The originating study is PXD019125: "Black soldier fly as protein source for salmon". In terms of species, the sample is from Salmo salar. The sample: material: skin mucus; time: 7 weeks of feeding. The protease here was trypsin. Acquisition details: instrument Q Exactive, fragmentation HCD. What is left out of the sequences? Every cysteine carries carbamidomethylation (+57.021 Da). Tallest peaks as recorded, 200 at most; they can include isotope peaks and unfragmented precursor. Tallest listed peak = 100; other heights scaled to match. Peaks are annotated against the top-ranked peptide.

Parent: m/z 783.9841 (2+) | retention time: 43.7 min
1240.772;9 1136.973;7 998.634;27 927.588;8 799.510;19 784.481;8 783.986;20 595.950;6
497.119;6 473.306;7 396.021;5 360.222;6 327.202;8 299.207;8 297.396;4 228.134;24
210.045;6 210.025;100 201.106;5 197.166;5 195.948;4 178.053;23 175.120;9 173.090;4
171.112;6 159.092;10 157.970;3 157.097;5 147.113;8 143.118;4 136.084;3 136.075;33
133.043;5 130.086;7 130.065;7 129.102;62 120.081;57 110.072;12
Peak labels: 129.10 -> y1-H2O | 998.63 -> y10 | 228.13 -> b3 | 783.99 -> parent 2+ | 799.51 -> y8 | 1240.77 -> y12 | 147.11 -> y1 | 299.21 -> a4 | 784.48 -> parent 2+ isotope | 327.20 -> b4 | 927.59 -> y9 | 473.31 -> y5 | 130.09 -> y1-NH3 | 171.11 -> b2 | 360.22 -> y4 | 143.12 -> a2
Possible peptides: {"GLGVEIAKNVILGGVK": 0.99}
Mods: none; Calculated monoisotopic mass: 1565.9505 Da; Share of listed intensity explained: 42%; Backbone bonds with an ion: 9 of 15; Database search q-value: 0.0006; Order taken from the database: G1-L2, E5-I6, N9-I11, G13-V15